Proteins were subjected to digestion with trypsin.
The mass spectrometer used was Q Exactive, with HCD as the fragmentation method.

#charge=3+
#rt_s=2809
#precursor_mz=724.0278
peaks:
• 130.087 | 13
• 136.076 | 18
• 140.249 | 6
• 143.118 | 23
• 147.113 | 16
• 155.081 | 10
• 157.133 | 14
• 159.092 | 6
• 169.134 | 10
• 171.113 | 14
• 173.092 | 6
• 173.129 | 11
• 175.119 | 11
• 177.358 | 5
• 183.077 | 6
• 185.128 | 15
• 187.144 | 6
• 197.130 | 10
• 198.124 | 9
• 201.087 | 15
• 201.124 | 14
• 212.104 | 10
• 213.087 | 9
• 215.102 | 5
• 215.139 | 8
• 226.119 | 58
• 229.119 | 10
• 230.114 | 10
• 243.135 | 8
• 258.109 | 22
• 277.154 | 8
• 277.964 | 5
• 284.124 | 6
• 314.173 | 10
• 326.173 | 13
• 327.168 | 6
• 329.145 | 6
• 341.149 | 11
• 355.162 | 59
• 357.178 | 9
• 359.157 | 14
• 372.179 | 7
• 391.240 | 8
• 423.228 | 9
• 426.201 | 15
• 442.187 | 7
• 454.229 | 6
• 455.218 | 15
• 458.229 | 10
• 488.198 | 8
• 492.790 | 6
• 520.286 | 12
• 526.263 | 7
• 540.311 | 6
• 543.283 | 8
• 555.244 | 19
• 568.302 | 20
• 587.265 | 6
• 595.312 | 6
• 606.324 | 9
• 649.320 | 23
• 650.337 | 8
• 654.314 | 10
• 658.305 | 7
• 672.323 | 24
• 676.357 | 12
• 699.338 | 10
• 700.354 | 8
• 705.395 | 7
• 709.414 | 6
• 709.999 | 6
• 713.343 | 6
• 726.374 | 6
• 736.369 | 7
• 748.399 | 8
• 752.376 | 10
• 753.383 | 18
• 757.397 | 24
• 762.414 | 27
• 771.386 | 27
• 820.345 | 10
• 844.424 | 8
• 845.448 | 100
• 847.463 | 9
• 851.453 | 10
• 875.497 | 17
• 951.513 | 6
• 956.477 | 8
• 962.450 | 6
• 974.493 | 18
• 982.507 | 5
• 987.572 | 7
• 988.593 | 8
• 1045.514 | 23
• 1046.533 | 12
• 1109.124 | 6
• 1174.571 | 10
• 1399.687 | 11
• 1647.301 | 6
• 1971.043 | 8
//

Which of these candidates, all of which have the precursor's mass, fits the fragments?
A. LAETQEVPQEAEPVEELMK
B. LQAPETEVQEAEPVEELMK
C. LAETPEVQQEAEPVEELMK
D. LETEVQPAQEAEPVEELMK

A fits best. Matching b and y ions: 17 for A, 10 for B, 12 for C and 12 for D.

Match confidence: 99%
Fragment ions: y1-NH3 (130.09); y1 (147.11); a2 (157.13); b2 (185.13); b3 (314.17); int EVP (326.17); int QEA (329.15); int ETQ-H2O (341.15); int PQE (355.16); int QEV (357.18); int ETQ (359.16); int EEL (372.18); y3 (391.24); y7++ (423.23); int PQEA (426.20); int QEVP (454.23); int EPVE (455.22); int TQEV (458.23); int ETQE (488.20); y4 (520.29); b5-NH3 (526.26); b5 (543.28); int PQEAE (555.24); int PVEEL (568.30); y5 (649.32); b6-H2O (654.31); b6 (672.32); int PVEELM (699.34); y12++ (700.35); y6 (748.40); b7-H2O (753.38); b7 (771.39); y7 (845.45); y8-H2O (956.48); y8 (974.49); y9 (1045.51); y10 (1174.57); y12 (1399.69)